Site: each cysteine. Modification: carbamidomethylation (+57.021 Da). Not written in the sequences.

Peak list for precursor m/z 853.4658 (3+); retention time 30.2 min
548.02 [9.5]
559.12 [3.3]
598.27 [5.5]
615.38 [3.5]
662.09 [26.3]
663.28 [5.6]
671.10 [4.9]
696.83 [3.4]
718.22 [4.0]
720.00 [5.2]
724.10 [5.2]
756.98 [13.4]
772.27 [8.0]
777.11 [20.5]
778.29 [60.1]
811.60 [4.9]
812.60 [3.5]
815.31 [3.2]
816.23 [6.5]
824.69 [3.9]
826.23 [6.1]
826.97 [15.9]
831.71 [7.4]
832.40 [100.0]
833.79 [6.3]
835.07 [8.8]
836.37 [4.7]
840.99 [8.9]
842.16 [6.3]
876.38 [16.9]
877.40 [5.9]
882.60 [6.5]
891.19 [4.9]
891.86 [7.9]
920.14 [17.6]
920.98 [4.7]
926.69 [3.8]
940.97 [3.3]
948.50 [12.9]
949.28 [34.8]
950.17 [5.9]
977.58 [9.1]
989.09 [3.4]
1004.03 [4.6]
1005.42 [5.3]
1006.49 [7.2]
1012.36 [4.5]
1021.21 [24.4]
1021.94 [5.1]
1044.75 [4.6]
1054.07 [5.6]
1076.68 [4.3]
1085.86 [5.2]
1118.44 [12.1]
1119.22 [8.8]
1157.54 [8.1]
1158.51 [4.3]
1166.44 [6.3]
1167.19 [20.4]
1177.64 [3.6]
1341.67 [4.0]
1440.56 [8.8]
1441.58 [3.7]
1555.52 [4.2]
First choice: ILYQSDKPVILAVNKVDNPEM[+15.9949]R
Posterior probability: 99%
Mass error: +7.1 ppm; Source protein: GTPase Der (der, A0A2T5ILJ8); Protein's organism: Trichococcus patagoniensis; Precursor neutral mass: 2557.376 Da; Order taken from the database: Y3-Q4, K7-I10, L11-A12, N14-K15, P19-R22
Annotated peaks: y4 = 548.02, y5 = 662.09, y6 = 777.11, y7 = 876.38, y9 = 1118.44, y16^2 = 920.14, y17^2 = 977.58, y18^2 = 1021.21, y20^2 = 1166.44, b10 = 1157.54, b12 = 1341.67, b13 = 1440.56, b17^2 = 949.28, b14^2 or y20^3 = 778.29, y5 iso1 = 663.28, y7 iso1 = 877.40, b10 iso1 = 1158.51, b13 iso1 = 1441.58

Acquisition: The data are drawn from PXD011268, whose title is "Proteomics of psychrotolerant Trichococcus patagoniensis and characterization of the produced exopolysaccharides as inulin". Sample from Trichococcus patagoniensis. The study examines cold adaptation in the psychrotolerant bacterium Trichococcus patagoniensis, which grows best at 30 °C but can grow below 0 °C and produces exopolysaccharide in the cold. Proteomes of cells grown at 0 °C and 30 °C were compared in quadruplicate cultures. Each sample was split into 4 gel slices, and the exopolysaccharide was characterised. Recorded for this sample: strain: DSM 18806T; material: cells; treatment: growth at 0 °C; extract: French press lysate, in-gel tryptic digest; fraction: gel slice c. Proteolysis: trypsin. Instrument: LTQ Orbitrap (fragmentation by CID). Low-resolution MS/MS; allow 0.5 m/z on fragment masses.